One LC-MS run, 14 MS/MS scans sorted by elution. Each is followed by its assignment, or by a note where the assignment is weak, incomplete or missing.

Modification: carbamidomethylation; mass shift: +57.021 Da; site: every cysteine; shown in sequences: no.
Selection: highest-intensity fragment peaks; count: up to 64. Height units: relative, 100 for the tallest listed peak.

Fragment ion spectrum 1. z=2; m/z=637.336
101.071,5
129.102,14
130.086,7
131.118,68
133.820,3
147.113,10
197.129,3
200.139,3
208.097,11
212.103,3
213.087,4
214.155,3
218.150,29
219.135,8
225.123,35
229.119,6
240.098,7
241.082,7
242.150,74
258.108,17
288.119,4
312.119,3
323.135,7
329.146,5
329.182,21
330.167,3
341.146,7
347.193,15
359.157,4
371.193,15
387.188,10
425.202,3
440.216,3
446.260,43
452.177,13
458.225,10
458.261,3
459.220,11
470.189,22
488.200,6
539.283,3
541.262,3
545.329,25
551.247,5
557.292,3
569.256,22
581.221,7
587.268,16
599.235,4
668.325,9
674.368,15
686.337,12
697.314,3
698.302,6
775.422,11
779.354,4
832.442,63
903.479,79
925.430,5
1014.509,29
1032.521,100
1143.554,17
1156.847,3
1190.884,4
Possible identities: {"IQEAGTEVVEAK": "99%"}
Mods: none | Calculated monoisotopic mass: 1272.6561 Da | Organism: Schistosoma mansoni
Fragment ions:
  147.11 y1
  218.15 y2
  347.19 y3
  446.26 y4
  545.33 y5
  674.37 y6
  775.42 y7
  832.44 y8
  903.48 y9
  1032.52 y10
  242.15 b2
  371.19 b3
  129.10 y1-H2O
  130.09 y1-NH3
  200.14 y2-H2O
  329.18 y3-H2O
  330.17 y3-NH3
  1014.51 y10-H2O
  1143.55 y11-NH3
  225.12 b2-NH3
  425.20 b4-NH3
  214.16 a2
  229.12 int EV
  240.10 int QE-H2O
  258.11 int QE
  288.12 int GTE
  329.15 int QEA
  359.16 int EAGT
  387.19 int GTEV
  101.07 Imm-Q

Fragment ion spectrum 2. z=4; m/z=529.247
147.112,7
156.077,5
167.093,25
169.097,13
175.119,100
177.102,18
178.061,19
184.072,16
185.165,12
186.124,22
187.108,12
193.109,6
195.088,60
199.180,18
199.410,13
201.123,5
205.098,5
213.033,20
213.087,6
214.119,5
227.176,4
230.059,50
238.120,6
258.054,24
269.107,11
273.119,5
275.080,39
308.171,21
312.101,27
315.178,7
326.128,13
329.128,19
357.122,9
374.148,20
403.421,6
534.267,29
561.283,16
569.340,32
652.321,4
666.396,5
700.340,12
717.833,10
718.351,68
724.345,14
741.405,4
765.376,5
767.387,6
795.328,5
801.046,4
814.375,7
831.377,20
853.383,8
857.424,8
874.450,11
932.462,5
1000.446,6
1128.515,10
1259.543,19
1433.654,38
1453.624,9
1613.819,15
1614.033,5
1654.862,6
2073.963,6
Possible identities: {"CNVLGHMQQGDRPSPFDR": "90%"}
Mods: only the fixed ones | Calculated monoisotopic mass: 2112.9582 Da
Fragment ions:
  175.12 y1
  534.27 y4
  718.35 y6
  874.45 y7
  1433.65 y12
  814.38 y14^2
  275.08 b2
  374.15 b3
  273.12 y2-NH3
  700.34 y6-H2O
  857.42 y7-NH3
  258.05 b2-NH3
  357.12 b3-NH3
  795.33 b7-NH3
  308.17 int LGH
  326.13 int GHM

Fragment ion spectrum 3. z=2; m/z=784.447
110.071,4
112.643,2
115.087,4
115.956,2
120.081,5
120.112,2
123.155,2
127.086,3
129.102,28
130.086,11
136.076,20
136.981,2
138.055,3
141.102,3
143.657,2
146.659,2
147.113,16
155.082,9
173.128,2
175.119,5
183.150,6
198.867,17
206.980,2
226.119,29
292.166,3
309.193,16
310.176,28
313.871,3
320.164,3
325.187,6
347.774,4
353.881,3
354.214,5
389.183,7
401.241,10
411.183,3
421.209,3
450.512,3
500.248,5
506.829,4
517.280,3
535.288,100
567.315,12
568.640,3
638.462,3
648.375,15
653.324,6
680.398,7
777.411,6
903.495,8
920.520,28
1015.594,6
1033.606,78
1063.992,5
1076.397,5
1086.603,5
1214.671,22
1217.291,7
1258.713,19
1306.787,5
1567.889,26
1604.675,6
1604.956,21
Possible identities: {"KGPAPLNLEIPQYK": "90%"}
Mods: none | Calculated monoisotopic mass: 1566.8770 Da | Organism: Schistosoma mansoni
Fragment ions:
  147.11 y1
  310.18 y2
  535.29 y4
  648.38 y5
  777.41 y6
  1214.67 y10
  354.21 b4
  920.52 b9
  1033.61 b10
  1258.71 b12
  129.10 y1-H2O
  130.09 y1-NH3
  292.17 y2-H2O
  421.21 y3-NH3
  517.28 y4-H2O
  903.50 b9-NH3
  1015.59 b10-H2O
  1567.89 prec
  127.09 int GP-CO
  155.08 int GP
  226.12 int PQ
  325.19 int PLN
  389.18 int PQY
  567.32 int PLNLE
  680.40 int PLNLEI
  136.08 Imm-Y

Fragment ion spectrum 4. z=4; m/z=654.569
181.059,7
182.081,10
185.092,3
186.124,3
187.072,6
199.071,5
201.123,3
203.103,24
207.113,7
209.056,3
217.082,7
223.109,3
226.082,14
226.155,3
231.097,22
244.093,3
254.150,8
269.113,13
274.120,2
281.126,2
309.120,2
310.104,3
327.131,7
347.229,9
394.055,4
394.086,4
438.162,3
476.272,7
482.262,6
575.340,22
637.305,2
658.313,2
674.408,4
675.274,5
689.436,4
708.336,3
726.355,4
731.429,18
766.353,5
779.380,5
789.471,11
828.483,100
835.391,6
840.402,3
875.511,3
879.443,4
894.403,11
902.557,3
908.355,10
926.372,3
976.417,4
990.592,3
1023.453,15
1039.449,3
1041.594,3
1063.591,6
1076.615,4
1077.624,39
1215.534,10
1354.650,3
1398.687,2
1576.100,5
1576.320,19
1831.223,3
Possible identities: {"ENTEGEYSRLEHENVPGVVESLK": "90%"}
Mods: none | Calculated monoisotopic mass: 2614.2511 Da | Organism: Schistosoma mansoni
Fragment ions:
  347.23 y3
  476.27 y4
  575.34 y5
  674.41 y6
  731.43 y7
  828.48 y8
  1041.59 y10
  244.09 b2
  894.40 b15^2
  226.08 b2-H2O
  327.13 b3-H2O
  254.15 int VPG
  482.26 int PGVVE

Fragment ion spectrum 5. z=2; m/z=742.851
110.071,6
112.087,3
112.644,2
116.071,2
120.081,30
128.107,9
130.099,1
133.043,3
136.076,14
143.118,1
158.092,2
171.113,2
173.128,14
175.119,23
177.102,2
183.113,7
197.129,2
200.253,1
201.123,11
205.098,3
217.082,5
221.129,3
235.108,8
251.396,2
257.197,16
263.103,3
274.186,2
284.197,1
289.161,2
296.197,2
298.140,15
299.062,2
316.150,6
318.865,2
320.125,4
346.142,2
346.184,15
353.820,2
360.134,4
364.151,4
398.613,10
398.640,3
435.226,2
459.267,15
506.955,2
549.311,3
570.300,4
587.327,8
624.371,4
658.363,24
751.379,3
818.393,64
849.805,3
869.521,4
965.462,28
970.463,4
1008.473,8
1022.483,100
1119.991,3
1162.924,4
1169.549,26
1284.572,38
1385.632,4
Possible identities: {"VTDFGFCAQLGNR": "99%"}
Mods: only the fixed ones | Calculated monoisotopic mass: 1483.6878 Da | Organism: Schistosoma mansoni
Fragment ions:
  175.12 y1
  289.16 y2
  346.18 y3
  459.27 y4
  587.33 y5
  658.36 y6
  818.39 y7
  965.46 y8
  1022.48 y9
  1169.55 y10
  1284.57 y11
  1385.63 y12
  201.12 b2
  316.15 b3
  158.09 y1-NH3
  570.30 y5-NH3
  183.11 b2-H2O
  298.14 b3-H2O
  173.13 a2
  143.12 int LG-CO
  171.11 int LG
  177.10 int FG-CO
  205.10 int FG
  217.08 int TD
  235.11 int DF-CO
  263.10 int DF
  320.13 int DFG
  346.14 int TDF-H2O
  360.13 int CAQ
  364.15 int TDF
  112.09 Imm-R-NH3
  120.08 Imm-F
  133.04 Imm-C(cam)

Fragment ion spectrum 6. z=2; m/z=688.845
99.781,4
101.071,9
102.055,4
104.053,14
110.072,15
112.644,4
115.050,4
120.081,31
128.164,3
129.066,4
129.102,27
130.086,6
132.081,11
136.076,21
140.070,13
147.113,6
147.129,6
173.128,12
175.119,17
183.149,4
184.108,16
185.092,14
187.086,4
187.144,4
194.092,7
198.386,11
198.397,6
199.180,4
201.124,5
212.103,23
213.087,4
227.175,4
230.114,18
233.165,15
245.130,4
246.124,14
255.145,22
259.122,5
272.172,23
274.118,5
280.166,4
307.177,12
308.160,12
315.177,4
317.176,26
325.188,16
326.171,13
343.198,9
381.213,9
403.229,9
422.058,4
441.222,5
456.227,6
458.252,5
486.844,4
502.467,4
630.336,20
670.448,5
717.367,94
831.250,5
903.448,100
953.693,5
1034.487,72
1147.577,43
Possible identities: {"QTLMWSATWPR": "99%"}
Mods: none | Calculated monoisotopic mass: 1375.6707 Da
Fragment ions:
  175.12 y1
  272.17 y2
  458.25 y3
  630.34 y5
  717.37 y6
  903.45 y7
  1034.49 y8
  1147.58 y9
  230.11 b2
  343.20 b3
  255.15 y2-NH3
  441.22 y3-NH3
  212.10 b2-H2O
  213.09 b2-NH3
  325.19 b3-H2O
  326.17 b3-NH3
  456.23 b4-H2O
  101.07 a1
  245.13 int LM
  246.12 int WS-CO
  274.12 int WS
  104.05 Imm-M

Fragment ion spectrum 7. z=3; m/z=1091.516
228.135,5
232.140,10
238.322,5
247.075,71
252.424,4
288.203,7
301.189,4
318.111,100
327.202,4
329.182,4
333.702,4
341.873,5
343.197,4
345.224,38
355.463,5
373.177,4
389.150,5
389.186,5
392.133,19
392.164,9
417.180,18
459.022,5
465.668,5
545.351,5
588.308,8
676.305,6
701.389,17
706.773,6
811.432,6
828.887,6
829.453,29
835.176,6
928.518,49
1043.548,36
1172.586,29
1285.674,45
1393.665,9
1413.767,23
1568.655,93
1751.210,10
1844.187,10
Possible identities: {"DMAVATGGIVFGDEADM(ox)YKLEDVQLQDLGR": "90%"}
Mods: oxidation on M17 | Calculated monoisotopic mass: 3271.5377 Da | Organism: Schistosoma mansoni
Fragment ions:
  232.14 y2
  345.22 y3
  588.31 y5
  701.39 y6
  829.45 y7
  928.52 y8
  1043.55 y9
  1172.59 y10
  1285.67 y11
  1413.77 y12
  247.08 b2
  318.11 b3
  417.18 b4
  389.19 a4
  228.14 int VQ
  327.20 int GGIV
  329.18 int VATG
  343.20 int AVAT

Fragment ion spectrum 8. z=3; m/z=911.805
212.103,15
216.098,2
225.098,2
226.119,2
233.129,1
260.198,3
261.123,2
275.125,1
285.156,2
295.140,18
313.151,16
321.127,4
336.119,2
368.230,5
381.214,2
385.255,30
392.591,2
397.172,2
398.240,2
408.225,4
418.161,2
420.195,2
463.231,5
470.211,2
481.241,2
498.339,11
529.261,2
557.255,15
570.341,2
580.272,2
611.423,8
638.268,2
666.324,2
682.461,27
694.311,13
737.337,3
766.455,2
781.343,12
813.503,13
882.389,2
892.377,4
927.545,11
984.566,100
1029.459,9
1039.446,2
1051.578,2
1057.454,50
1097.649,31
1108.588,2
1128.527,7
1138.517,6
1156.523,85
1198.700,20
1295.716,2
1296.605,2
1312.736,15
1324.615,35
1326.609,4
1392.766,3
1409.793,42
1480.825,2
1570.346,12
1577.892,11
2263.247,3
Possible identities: {"(ac)-MFVHHSEFVPAPNTIGNMALLPLR": "99%"}
Mods: acetylation on the N-terminus | Calculated monoisotopic mass: 2732.3931 Da | Organism: Schistosoma mansoni
Fragment ions:
  385.26 y3
  498.34 y4
  611.42 y5
  682.46 y6
  813.50 y7
  927.55 y8
  984.57 y9
  1097.65 y10
  1198.70 y11
  1312.74 y12
  1409.79 y13
  1480.83 y14
  1577.89 y15
  321.13 b2
  420.20 b3
  557.26 b4
  694.31 b5
  781.34 b6
  1057.45 b8
  1156.52 b9
  1324.62 b11
  368.23 y3-NH3
  1295.72 y12-NH3
  1392.77 y13-NH3
  892.38 b7-H2O
  1039.45 b8-H2O
  1138.52 b9-H2O
  529.26 a4
  1029.46 a8
  1128.53 a9
  212.10 int PN
  216.10 int NT
  225.10 int HS
  275.13 int HH
  285.16 int IGN
  295.14 int PNT-H2O
  313.15 int PNT
  481.24 int PAPNT

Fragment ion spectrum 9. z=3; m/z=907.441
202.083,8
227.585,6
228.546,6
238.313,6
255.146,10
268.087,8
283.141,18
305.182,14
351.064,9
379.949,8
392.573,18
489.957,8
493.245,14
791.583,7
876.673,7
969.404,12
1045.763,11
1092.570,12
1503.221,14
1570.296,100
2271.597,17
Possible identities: {"GGSVGDAGGAADRVINQLLTEMDGMSAK": "60%"}
Fragment ions:
  305.18 y3
  493.25 y5
  969.40 y9
  202.08 b3
  283.14 b4-H2O

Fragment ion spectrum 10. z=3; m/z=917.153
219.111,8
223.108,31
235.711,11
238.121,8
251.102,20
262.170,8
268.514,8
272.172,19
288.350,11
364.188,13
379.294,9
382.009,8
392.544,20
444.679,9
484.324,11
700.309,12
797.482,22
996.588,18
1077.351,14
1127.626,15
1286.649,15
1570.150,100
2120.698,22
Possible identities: {"SKSVNSAVQQM(ox)VYLAMAQALEVIPR": "60%"}
Fragment ions:
  272.17 y2
  484.32 y4
  797.48 y7
  996.59 y9
  1127.63 y10

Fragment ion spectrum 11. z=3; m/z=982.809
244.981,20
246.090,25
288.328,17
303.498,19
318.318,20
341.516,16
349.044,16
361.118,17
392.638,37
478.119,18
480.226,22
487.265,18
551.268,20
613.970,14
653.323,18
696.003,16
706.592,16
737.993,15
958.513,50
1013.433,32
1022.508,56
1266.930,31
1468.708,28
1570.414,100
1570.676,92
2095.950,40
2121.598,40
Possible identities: {"NMDPLNDNVVALLQASNDPFVQAM(ox)WK": "60%"}
Fragment ions:
  480.23 y3
  551.27 y4
  1022.51 y8
  246.09 b2
  361.12 b3
  1013.43 b9
  487.27 y4-CH4SO
  958.51 y8-CH4SO
  653.32 int PLNDNV

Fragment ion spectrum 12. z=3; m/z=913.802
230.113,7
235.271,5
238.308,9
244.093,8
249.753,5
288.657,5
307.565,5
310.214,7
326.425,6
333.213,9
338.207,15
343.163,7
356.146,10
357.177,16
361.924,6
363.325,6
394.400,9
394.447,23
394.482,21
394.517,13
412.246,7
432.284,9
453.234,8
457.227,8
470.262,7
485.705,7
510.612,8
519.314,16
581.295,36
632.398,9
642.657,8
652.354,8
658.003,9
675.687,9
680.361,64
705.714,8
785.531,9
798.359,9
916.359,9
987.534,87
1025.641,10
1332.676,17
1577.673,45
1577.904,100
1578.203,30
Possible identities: {"(pyro)-QLIDQVVQTALSETQDPEEISVSVK": "90%"}
Mods: cyclisation to pyroglutamate on the N-terminus | Calculated monoisotopic mass: 2738.3862 Da | Organism: Schistosoma mansoni
Fragment ions:
  333.21 y3
  432.28 y4
  519.31 y5
  632.40 y6
  987.53 y9
  338.21 b3
  453.23 b4
  581.30 b5
  680.36 b6
  310.21 a3
  343.16 int DQV
  356.15 int PEE
  357.18 int IDQ
  470.26 int LIDQ

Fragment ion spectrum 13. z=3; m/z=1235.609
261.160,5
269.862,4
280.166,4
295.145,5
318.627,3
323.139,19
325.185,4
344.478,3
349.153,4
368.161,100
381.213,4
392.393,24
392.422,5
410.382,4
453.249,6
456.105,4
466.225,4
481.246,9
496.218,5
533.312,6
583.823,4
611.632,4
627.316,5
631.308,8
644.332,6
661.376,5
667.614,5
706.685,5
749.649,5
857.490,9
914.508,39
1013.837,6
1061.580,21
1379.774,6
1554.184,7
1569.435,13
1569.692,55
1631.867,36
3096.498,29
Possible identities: {"GYFIQPTVFADVSDEMCIAKEEIFGPVQCILK": "90%"}
Mods: only the fixed ones | Calculated monoisotopic mass: 3703.7976 Da
Fragment ions:
  533.31 y4
  661.38 y5
  857.49 y7
  914.51 y8
  1061.58 y9
  1631.87 y14
  3096.50 y27
  368.16 b3
  481.25 b4
  644.33 y5-NH3
  453.25 a4
  261.16 int FI
  325.19 int PVQ
  631.31 int PTVFAD

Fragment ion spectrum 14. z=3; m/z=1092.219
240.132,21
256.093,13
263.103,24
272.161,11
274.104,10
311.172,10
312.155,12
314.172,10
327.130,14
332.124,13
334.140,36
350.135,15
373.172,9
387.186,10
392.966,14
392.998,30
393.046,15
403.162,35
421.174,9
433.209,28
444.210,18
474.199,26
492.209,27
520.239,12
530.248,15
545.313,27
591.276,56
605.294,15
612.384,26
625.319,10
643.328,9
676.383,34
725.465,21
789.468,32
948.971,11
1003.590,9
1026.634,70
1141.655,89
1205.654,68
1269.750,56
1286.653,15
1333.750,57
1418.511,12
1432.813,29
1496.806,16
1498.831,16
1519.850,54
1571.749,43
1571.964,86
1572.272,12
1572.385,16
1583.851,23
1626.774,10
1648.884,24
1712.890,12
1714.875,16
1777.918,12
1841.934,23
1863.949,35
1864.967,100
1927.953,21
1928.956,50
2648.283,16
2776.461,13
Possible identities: {"VAFDSAIAELDTLSEESYKDSTIIM(ox)QLLR": "90%"}
Mods: oxidation on M25 | Calculated monoisotopic mass: 3273.6326 Da | Organism: Schistosoma mansoni
Fragment ions:
  676.38 y5
  789.47 y6
  1003.59 y8
  1205.65 y10
  1333.75 y11
  1496.81 y12
  1583.85 y13
  1712.89 y14
  1841.93 y15
  1928.96 y16
  433.21 b4
  520.24 b5
  591.28 b6
  612.38 y5-CH4SO
  725.47 y6-CH4SO
  1026.63 y9-CH4SO
  1141.66 y10-CH4SO
  1269.75 y11-CH4SO
  1432.81 y12-CH4SO
  1519.85 y13-CH4SO
  1648.88 y14-CH4SO
  1864.97 y16-CH4SO
  256.09 int DSA-H2O
  272.16 int SAI
  274.10 int DSA
  314.17 int IAE
  332.12 int FDS-H2O
  334.14 int AFD
  350.14 int FDS
  387.19 int DSAI
  421.17 int AFDS

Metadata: The sample derives from Schistosoma mansoni. Conditions of this sample: material: esophageal fragment; time: adult, 45 days after mouse infection. The digest was prepared with trypsin.